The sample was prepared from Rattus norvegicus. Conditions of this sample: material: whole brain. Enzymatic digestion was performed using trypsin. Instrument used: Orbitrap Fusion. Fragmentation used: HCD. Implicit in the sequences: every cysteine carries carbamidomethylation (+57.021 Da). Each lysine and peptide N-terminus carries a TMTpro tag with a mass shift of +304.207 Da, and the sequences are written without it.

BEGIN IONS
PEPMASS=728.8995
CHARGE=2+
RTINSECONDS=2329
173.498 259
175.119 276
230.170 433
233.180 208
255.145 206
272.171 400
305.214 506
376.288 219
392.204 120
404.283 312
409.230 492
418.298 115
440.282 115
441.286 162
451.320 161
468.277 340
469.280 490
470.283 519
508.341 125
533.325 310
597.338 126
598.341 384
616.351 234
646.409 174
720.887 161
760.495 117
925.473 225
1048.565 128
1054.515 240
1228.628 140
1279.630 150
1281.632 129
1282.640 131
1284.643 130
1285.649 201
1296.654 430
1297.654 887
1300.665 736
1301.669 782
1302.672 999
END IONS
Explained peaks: {"y1": 175.119, "y2": 272.171, "y3": 409.230, "b1": 404.283, "b2": 533.325, "b3": 646.409, "b6": 1048.565, "y2-NH3": 255.145, "y3-NH3": 392.204, "a1": 376.288, "whole tag": 305.214}
Best candidate: VEILCEHPR
Reliability: 0.99
Runners-up: none
Theoretical neutral mass: 1455.7829 Da
Error: +1.1 ppm
Backbone bonds with an ion: 6 of 8
From protein: Galectin (Lgalsl, B4F7A3)
Residues: 298-306
Protein's organism: Rattus norvegicus